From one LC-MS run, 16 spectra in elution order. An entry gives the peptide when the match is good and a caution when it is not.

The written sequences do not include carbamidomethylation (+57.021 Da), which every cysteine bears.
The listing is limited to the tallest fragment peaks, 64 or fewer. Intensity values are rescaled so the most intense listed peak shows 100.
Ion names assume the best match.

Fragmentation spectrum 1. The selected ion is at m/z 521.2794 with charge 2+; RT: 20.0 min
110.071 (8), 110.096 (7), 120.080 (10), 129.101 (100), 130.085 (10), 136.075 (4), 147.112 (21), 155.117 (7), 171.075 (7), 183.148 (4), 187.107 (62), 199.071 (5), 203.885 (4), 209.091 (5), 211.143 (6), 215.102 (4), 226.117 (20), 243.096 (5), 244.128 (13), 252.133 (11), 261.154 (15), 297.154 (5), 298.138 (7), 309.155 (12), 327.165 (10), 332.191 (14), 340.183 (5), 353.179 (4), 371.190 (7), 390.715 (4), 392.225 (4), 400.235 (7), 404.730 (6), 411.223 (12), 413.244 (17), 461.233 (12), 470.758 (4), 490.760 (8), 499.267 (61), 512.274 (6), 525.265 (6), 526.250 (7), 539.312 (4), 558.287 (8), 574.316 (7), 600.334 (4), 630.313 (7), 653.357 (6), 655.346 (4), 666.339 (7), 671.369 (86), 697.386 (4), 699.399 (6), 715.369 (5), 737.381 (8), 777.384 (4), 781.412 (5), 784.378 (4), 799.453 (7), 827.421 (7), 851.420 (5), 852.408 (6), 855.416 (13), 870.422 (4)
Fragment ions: 129.101 is y1-H2O+, 130.085 is y1-NH3+, 147.112 is y1+, 215.102 is a2+, 243.096 is b2+, 244.128 is y2-NH3+, 261.154 is y2+, 332.191 is y3+, 340.183 is int PLE, 353.179 is b3-H2O+, 371.190 is b3+, 400.235 is y7++, 411.223 is int PLEA, 461.233 is y4+, 512.274 is p-H2O++, 525.265 is int PLEAN, 574.316 is y5+, 653.357 is y6-H2O+, 671.369 is y6+, 781.412 is b7+
Call: [+26.0157]-TDKPLEANK (80%)

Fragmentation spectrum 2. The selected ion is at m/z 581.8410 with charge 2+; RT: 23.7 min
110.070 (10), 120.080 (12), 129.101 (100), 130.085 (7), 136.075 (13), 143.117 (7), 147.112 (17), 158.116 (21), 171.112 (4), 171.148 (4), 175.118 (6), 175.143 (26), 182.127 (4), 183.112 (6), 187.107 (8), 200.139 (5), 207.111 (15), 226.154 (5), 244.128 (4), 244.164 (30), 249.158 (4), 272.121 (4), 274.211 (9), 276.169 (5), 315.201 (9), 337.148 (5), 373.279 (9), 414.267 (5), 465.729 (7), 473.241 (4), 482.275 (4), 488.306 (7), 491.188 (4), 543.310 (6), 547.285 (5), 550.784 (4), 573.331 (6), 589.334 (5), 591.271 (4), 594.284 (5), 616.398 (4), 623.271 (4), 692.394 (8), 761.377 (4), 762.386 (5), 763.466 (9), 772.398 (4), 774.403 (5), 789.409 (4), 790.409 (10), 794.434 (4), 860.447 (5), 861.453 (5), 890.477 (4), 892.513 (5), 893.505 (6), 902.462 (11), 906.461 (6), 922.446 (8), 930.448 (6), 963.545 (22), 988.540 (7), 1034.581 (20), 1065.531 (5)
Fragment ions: nothing assigned
Call: unidentified

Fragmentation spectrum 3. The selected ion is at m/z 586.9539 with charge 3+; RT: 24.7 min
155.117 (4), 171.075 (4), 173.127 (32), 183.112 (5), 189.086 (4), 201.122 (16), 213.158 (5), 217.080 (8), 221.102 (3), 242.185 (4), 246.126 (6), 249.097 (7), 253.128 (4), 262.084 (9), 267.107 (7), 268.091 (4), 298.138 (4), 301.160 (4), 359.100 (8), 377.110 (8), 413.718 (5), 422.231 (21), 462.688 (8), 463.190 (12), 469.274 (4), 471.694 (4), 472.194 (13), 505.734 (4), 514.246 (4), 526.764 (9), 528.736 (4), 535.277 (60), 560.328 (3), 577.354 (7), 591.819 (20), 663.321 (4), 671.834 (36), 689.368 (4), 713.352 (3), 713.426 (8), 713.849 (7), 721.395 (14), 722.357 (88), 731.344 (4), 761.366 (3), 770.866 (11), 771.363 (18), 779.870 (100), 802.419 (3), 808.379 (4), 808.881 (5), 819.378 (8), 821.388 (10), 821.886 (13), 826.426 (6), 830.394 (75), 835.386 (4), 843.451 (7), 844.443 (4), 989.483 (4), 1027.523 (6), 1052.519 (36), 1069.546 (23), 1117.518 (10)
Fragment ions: 173.127 is a2+, 183.112 is b2-H2O+, 189.086 is int TD-CO, 201.122 is b2+, 217.080 is int TD, 249.097 is int EH-H2O, 262.084 is int TC, 267.107 is int EH, 298.138 is b3-H2O+, 359.100 is int DTC-H2O, 377.110 is int DTC, 413.718 is y6-NH3++, 422.231 is y6++, 526.764 is y8-NH3++, 535.277 is y8++, 560.328 is y4-NH3+, 577.354 is y4+, 591.819 is y9++, 663.321 is y10-NH3++, 671.834 is y10++, 689.368 is y5-NH3+, 713.352 is y11-H2O++, 713.849 is y11-NH3++, 722.357 is y11++, 770.866 is y12-H2O++, 771.363 is y12-NH3++, 779.870 is y12++, 821.388 is y13-H2O++, 821.886 is y13-NH3++, 826.426 is y6-NH3+, 830.394 is y13++, 843.451 is y6+, 1052.519 is y8-NH3+, 1069.546 is y8+
Call: VTDTCIPEHEAFR[+28.0313]R (80%); VTDTCIPEHEAFRR[+28.0313] (10%)
Species: Flavobacterium johnsoniae

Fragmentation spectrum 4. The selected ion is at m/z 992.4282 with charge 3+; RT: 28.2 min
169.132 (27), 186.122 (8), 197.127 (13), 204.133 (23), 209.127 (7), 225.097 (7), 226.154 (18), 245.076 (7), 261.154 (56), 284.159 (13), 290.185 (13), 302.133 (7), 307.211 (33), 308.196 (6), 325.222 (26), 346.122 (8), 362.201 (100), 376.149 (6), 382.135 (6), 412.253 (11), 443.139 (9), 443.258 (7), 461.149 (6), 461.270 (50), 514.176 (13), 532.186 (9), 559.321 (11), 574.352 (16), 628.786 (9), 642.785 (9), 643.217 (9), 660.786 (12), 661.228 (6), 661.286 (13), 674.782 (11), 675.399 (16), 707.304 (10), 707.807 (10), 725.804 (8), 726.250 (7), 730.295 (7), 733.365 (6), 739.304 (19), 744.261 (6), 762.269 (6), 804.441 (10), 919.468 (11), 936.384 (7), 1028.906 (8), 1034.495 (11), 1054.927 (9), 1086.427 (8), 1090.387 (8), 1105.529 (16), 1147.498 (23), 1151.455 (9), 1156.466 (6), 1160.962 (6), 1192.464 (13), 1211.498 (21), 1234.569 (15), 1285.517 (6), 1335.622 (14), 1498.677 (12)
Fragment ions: nothing assigned
Call: no confident match

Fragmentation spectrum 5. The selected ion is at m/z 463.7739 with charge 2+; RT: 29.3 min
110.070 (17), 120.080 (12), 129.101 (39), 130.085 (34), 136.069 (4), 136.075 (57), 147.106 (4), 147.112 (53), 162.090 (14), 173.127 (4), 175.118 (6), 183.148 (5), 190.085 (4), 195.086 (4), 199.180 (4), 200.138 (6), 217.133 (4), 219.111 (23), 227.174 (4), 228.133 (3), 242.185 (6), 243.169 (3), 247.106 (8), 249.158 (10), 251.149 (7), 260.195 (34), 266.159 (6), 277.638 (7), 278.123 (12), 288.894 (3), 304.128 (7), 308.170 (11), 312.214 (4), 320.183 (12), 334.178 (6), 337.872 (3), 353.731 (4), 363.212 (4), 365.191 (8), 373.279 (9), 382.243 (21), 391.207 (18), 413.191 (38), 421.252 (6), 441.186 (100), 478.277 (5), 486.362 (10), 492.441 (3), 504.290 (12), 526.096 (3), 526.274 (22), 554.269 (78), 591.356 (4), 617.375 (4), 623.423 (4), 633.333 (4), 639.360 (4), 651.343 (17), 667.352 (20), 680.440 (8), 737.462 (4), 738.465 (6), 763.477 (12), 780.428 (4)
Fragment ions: 110.070 is H immonium, 129.101 is y1-H2O+, 130.085 is y1-NH3+, 136.075 is Y immonium, 147.112 is y1+, 162.090 is a1+, 190.085 is b1+, 195.086 is int GH, 199.180 is int LI-CO, 219.111 is a2+, 227.174 is int LI, 242.185 is y2-H2O+, 243.169 is y2-NH3+, 247.106 is b2+, 251.149 is int HL, 260.195 is y2+, 277.638 is b5++, 304.128 is b3+, 308.170 is int GHL, 312.214 is y5++, 334.178 is b6++, 365.191 is int GGHL, 373.279 is y3+, 413.191 is a4+, 421.252 is int GHLI, 441.186 is b4+, 486.362 is y4+, 526.274 is a5+, 554.269 is b5+, 623.423 is y5+, 639.360 is a6+, 667.352 is b6+, 680.440 is y6+, 737.462 is y7+, 780.428 is b7+
Call: [+26.0157]-YGGHLILK (85%)
Theoretical neutral mass: 925.5385 Da
Mass error: -5.7 ppm
Matched intensity: 76%
Species: Flavobacterium johnsoniae
Stretches of unproven order: none

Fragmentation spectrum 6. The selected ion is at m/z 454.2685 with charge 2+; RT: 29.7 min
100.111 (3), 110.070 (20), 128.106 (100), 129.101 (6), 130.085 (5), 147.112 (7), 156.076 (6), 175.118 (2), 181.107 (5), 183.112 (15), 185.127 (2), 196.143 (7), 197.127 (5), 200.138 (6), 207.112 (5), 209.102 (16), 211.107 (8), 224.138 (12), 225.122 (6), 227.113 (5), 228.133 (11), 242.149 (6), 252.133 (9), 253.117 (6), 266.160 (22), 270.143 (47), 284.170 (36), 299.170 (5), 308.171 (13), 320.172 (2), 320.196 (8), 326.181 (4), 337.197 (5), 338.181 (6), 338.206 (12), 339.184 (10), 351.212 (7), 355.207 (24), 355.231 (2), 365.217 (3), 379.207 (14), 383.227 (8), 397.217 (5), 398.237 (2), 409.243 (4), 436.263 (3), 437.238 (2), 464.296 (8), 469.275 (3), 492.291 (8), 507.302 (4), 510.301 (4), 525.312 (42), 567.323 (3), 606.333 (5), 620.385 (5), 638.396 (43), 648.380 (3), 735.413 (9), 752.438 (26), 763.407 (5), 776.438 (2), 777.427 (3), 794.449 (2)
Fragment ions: 110.070 is H immonium, 128.106 is a1+, 129.101 is y1-H2O+, 130.085 is y1-NH3+, 147.112 is y1+, 181.107 is int AH-CO, 185.127 is int LA, 200.138 is int NL-CO, 209.102 is int AH, 228.133 is int NL, 242.149 is a2+, 252.133 is b2-H2O+, 253.117 is b2-NH3+, 266.160 is y2-H2O+, 270.143 is b2+, 284.170 is y2+, 299.170 is int NLA, 308.171 is int VAH, 337.197 is y3-H2O+, 338.181 is y3-NH3+, 355.207 is y3+, 355.231 is a3+, 365.217 is b3-H2O+, 379.207 is int AVAH, 383.227 is b3+, 398.237 is int NLAV, 436.263 is y4-H2O+, 437.238 is b4-NH3+, 525.312 is y5+, 638.396 is y6+, 735.413 is y7-NH3+, 752.438 is y7+
Call: [+42.0106]-INLAVAHK (75%)

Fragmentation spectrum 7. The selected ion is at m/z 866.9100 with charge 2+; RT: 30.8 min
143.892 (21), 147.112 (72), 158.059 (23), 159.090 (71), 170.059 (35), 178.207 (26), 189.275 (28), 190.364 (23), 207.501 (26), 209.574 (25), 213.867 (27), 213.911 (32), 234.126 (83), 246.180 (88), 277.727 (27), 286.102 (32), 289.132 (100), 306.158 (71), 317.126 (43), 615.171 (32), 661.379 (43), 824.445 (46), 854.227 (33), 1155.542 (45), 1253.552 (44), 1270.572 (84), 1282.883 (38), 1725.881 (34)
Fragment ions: 147.112 is y1+, 159.090 is W immonium, 246.180 is y2+, 306.158 is a2+, 661.379 is y6+, 824.445 is y7+, 1155.542 is y10+, 1253.552 is y11-NH3+, 1270.572 is y11+
Call: WFKDESDYTNSIVK picked at isotope +1 (90%)
Theoretical neutral mass: 1730.8152 Da
Matched intensity: 45%
Species: Flavobacterium johnsoniae
Stretches of unproven order: W1-K3, E5-D7, T9-I12

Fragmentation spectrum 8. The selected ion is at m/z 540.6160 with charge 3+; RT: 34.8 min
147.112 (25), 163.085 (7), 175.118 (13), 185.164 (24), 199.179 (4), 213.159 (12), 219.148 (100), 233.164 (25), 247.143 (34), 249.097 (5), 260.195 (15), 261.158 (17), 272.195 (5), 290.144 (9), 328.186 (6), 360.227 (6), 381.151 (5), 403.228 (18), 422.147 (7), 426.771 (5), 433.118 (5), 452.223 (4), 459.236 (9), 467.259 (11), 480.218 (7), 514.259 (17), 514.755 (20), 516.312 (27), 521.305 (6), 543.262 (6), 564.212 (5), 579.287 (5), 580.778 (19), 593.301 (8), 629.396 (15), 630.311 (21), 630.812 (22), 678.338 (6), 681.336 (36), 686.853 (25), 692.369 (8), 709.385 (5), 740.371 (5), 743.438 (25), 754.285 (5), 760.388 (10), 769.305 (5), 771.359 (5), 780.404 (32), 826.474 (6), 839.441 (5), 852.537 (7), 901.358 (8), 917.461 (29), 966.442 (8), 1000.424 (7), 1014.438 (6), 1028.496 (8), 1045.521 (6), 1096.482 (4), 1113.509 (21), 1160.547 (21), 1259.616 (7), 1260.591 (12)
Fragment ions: 147.112 is y1+, 185.164 is int LV-CO, 213.159 is int LV, 219.148 is a2+, 247.143 is b2+, 260.195 is y2+, 261.158 is y4++, 328.186 is int LVD, 360.227 is b3+, 381.151 is int DQH, 422.147 is int CNF, 459.236 is y7++, 480.218 is int VDQH, 514.755 is y8-NH3++, 521.305 is y4+, 580.778 is y9++, 630.311 is y10++, 630.812 is y10++ iso1, 678.338 is y11-NH3++, 681.336 is y5+, 686.853 is y11++, 760.388 is y12++, 780.404 is y6+, 839.441 is b7+, 917.461 is y7+, 1028.496 is y8-NH3+, 1045.521 is y8+, 1160.547 is y9+, 1259.616 is y10+
Call: VFLVDQHVCNFIK picked at isotope +1 (99%)
Theoretical neutral mass: 1617.8337 Da
Matched intensity: 62%
Species: Flavobacterium johnsoniae
Stretches of unproven order: N10-F11

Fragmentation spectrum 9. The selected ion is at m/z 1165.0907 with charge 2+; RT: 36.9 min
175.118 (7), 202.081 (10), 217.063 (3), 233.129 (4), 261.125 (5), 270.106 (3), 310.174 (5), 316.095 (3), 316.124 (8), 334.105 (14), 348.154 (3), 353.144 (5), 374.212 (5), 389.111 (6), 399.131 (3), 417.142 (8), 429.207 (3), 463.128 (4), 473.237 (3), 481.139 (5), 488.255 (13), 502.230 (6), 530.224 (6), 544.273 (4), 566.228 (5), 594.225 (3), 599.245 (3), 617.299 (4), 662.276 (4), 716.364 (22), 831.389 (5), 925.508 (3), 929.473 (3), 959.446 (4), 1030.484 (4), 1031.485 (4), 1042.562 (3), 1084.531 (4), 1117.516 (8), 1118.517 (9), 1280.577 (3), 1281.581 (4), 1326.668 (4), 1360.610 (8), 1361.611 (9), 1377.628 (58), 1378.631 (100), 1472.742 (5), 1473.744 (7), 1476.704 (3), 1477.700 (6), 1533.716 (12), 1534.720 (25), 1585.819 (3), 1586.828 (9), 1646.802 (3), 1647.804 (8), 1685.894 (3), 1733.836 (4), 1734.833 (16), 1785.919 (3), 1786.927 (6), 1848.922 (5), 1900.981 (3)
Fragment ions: 202.081 is b2+, 310.174 is y2+, 316.124 is b3+, 429.207 is b4+, 473.237 is y3+, 544.273 is y4+, 831.389 is y7+, 1084.531 is y9+, 1326.668 is y11+, 1473.744 is y12+, 1586.828 is y13+, 1685.894 is y14+, 1785.919 is b16+, 1786.927 is y15+, 1900.981 is y16+
Call: SNNLNTVIFQ[+0.9840]IRPTADAYYK (90%)
Theoretical neutral mass: 2328.1750 Da
Mass error: -3.5 ppm
Matched intensity: 14%
Species: Flavobacterium johnsoniae
Stretches of unproven order: S1-N2, Q10-I11, R12-P13, T14-D16, Y19-K20

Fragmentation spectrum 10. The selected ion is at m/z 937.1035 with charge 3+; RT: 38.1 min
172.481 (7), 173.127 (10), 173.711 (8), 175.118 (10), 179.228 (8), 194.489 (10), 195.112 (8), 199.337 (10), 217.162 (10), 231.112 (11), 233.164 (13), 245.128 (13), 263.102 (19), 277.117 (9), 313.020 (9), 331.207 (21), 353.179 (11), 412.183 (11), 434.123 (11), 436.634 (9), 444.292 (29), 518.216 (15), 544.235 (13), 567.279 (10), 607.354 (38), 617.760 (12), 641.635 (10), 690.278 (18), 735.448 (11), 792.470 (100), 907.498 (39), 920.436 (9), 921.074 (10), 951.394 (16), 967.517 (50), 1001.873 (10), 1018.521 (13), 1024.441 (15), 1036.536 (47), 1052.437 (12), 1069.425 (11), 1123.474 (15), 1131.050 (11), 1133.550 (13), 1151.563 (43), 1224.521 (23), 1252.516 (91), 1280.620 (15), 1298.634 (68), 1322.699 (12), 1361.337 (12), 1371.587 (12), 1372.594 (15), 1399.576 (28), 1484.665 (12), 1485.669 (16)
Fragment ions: 175.118 is y1+, 263.102 is int DF, 277.117 is int EF, 331.207 is y3+, 444.292 is y4+, 567.279 is y10-NH3++, 607.354 is y5+, 617.760 is b10-H2O++, 690.278 is b5+, 735.448 is y6+, 792.470 is y7+, 951.394 is b7+, 1018.521 is y9-NH3+, 1024.441 is a8+, 1052.437 is b8+, 1123.474 is b9+, 1133.550 is y10-NH3+, 1224.521 is a10+, 1252.516 is b10+, 1280.620 is y11-NH3+, 1371.587 is a11+, 1372.594 is a11+ iso1, 1399.576 is b11+
Call: AW[+31.9898]REDFNTAEFIFDENGKYIVGR (85%)
Theoretical neutral mass: 2808.3144 Da
Mass error: -9.1 ppm
Matched intensity: 50%
Species: Flavobacterium johnsoniae
Stretches of unproven order: A1-D5, F6-N7, I12-N16, V21-G22

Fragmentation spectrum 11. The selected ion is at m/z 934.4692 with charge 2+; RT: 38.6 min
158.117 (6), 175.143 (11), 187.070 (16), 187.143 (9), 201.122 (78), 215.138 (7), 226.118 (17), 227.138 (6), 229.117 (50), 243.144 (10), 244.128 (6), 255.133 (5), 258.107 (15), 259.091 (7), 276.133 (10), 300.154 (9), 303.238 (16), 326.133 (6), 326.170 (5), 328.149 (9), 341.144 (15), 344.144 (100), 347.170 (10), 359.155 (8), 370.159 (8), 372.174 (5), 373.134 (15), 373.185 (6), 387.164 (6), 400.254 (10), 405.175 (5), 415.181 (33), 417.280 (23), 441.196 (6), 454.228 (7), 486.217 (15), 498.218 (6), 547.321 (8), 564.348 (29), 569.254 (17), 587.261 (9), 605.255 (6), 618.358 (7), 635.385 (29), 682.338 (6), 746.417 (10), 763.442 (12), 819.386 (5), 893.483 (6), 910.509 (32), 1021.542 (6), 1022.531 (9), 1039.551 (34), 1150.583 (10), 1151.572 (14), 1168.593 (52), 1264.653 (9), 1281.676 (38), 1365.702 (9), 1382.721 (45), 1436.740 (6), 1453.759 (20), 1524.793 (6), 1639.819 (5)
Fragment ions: 158.117 is y1-NH3+, 175.143 is y1+, 187.070 is int DA, 187.143 is int TL-CO, 201.122 is a2+, 215.138 is int TL, 226.118 is int AAT-H2O, 229.117 is b2+, 243.144 is int NK, 244.128 is int AAT, 258.107 is int DAA, 259.091 is int EE, 276.133 is int FQ, 300.154 is int LDA, 303.238 is y2+, 326.133 is b3-H2O+, 344.144 is b3+, 347.170 is int FQA, 359.155 is int DAAT, 372.174 is int LEE, 387.164 is int EFQ-H2O, 400.254 is y3-NH3+, 405.175 is int EFQ, 415.181 is b4+, 417.280 is y3+, 486.217 is b5+, 547.321 is y4-NH3+, 564.348 is y4+, 569.254 is b6-H2O+, 587.261 is b6+, 618.358 is y5-NH3+, 635.385 is y5+, 682.338 is b7-H2O+, 746.417 is y6-NH3+, 763.442 is y6+, 893.483 is y7-NH3+, 910.509 is y7+, 1021.542 is y8-H2O+, 1022.531 is y8-NH3+, 1039.551 is y8+, 1150.583 is y9-H2O+, 1151.572 is y9-NH3+, 1168.593 is y9+, 1264.653 is y10-NH3+, 1281.676 is y10+, 1365.702 is y11-NH3+, 1382.721 is y11+, 1436.740 is y12-NH3+, 1453.759 is y12+, 1524.793 is y13+, 1639.819 is y14+
Call: DLDAATLEEFQAFNKK[+28.0313] (80%); DLDAATLEEFQAFNK[+28.0313]K (10%)
Species: Flavobacterium johnsoniae

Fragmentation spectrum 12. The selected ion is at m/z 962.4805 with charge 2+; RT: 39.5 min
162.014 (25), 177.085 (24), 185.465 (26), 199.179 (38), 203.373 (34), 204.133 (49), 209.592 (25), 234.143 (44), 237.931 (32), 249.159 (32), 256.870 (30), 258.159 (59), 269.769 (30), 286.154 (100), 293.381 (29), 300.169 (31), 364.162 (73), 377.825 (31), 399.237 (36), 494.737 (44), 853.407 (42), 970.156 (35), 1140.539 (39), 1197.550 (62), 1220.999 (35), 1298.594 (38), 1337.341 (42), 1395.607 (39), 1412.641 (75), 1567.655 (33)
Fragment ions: 258.159 is a2+, 286.154 is b2+, 399.237 is b3+, 853.407 is y9+, 1140.539 is y11+, 1197.550 is y12+, 1298.594 is y13+, 1395.607 is y14-NH3+, 1412.641 is y14+
Call: VWLINTGWTGGAYGTGSR[+28.0313] (35%)

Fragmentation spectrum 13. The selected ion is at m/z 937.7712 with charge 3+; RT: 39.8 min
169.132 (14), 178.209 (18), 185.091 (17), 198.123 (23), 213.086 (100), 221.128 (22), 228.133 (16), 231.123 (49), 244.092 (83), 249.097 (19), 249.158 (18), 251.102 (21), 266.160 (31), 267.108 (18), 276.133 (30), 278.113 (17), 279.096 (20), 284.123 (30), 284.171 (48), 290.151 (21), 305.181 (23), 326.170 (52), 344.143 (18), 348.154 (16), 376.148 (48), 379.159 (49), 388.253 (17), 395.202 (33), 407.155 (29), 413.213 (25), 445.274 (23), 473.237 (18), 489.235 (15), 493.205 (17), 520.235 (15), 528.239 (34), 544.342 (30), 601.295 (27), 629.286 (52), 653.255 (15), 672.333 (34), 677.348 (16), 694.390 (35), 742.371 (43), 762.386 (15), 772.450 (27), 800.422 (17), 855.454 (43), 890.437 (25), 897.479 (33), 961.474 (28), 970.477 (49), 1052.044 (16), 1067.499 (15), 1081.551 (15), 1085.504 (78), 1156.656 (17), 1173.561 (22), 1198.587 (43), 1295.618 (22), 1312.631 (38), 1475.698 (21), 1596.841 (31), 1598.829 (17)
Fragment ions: nothing assigned
Call: unidentified

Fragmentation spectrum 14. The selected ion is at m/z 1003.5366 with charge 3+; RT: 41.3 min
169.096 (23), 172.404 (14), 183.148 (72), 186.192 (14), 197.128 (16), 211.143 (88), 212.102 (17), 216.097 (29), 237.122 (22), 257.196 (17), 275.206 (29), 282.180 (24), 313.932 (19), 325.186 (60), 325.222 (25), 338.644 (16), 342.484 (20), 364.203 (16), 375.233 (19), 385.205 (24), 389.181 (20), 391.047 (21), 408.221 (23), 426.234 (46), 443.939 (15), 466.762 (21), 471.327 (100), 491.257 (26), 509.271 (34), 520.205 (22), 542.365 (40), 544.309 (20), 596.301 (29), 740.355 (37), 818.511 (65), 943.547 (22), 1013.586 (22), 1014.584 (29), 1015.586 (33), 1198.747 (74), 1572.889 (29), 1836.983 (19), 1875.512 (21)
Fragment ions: 169.096 is int PA, 183.148 is a2+, 197.128 is int PV, 211.143 is b2+, 216.097 is int NT, 257.196 is y2-H2O+, 275.206 is y2+, 282.180 is int PAL, 325.186 is b3+, 325.222 is int PVK, 408.221 is b4-H2O+, 426.234 is b4+, 471.327 is y4+, 509.271 is b5-H2O+, 542.365 is y5+, 544.309 is int PALVY, 596.301 is b6-H2O+, 740.355 is b8-H2O+, 818.511 is y7+, 1198.747 is y11+, 1572.889 is y15+, 1836.983 is y17+
Call: [+26.0157]-LANTTSSGISTITYGDTTPALVYIAPVKK (40%)

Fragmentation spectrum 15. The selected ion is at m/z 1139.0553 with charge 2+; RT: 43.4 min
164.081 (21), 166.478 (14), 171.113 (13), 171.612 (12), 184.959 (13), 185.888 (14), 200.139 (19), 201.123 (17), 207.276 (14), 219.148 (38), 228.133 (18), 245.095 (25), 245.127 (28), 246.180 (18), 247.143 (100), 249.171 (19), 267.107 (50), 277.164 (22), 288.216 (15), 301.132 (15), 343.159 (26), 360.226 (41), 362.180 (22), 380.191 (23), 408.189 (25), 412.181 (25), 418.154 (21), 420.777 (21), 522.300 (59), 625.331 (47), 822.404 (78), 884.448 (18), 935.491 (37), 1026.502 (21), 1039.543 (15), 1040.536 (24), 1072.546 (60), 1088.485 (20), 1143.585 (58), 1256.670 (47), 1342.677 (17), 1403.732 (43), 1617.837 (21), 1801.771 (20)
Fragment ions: 228.133 is int IGG, 360.226 is int VFL, 418.154 is b4+, 522.300 is y4+, 822.404 is y8+, 935.491 is y9+, 1072.546 is y10+, 1143.585 is y11+, 1256.670 is y12+, 1403.732 is y13+, 1617.837 is y15+
Call: NSTDLEDVFLAHIGGADTFAR[+28.0313] (35%)

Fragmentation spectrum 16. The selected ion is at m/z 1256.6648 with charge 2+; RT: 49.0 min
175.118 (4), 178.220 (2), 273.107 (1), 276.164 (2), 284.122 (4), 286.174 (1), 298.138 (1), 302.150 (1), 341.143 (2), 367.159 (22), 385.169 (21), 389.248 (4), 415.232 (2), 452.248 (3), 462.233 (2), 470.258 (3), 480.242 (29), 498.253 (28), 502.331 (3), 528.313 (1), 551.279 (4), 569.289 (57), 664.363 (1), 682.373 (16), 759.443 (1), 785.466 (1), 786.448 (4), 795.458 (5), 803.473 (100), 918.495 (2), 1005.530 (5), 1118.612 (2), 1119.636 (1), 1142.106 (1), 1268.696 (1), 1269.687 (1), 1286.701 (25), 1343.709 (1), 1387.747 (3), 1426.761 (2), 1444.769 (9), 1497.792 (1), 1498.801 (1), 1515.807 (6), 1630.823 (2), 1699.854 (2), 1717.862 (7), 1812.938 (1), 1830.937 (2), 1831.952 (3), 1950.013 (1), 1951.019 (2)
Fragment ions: 175.118 is y1+, 276.164 is y2+, 284.122 is b3+, 286.174 is int TIA, 302.150 is int PGF, 367.159 is b4-H2O+, 385.169 is b4+, 389.248 is y3+, 415.232 is int PGFL, 470.258 is a5+, 480.242 is b5-H2O+, 498.253 is b5+, 502.331 is y4+, 528.313 is int PGFLL, 551.279 is b6-H2O+, 569.289 is b6+, 664.363 is b7-H2O+, 682.373 is b7+, 785.466 is y7-H2O+, 786.448 is y7-NH3+, 795.458 is b8+, 803.473 is y7+, 918.495 is y8+, 1005.530 is y9+, 1118.612 is y10+, 1268.696 is y12-H2O+, 1286.701 is y12+, 1387.747 is y13+, 1426.761 is y14-H2O+, 1444.769 is y14+, 1497.792 is y15-H2O+, 1498.801 is y15-H2O+ iso1, 1515.807 is y15+, 1630.823 is y16+, 1699.854 is y17-H2O+, 1717.862 is y17+, 1812.938 is y18-H2O+, 1830.937 is y18+, 1831.952 is y18+ iso1
Call: [+26.0157]-AGETIALISDAGTPAISDPGFLLTR (90%)
Theoretical neutral mass: 2511.3221 Da
Mass error: -2.8 ppm
Matched intensity: 95%
Species: Flavobacterium johnsoniae
Stretches of unproven order: A1-E3, P14-A15, P19-F21

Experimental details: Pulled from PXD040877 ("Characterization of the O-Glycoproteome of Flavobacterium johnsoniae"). The sample comes from Flavobacterium johnsoniae UW101. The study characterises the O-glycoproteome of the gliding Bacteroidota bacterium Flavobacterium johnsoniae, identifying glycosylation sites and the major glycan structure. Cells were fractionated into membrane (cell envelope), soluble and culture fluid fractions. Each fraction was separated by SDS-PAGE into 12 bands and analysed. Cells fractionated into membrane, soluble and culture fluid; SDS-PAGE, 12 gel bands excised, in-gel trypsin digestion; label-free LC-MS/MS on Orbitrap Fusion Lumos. Sample conditions: strain: UW101; material: soluble fraction; extract: SDS-PAGE gel bands, trypsin digest. Digestion was done with trypsin. Acquisition was done on Orbitrap Fusion Lumos.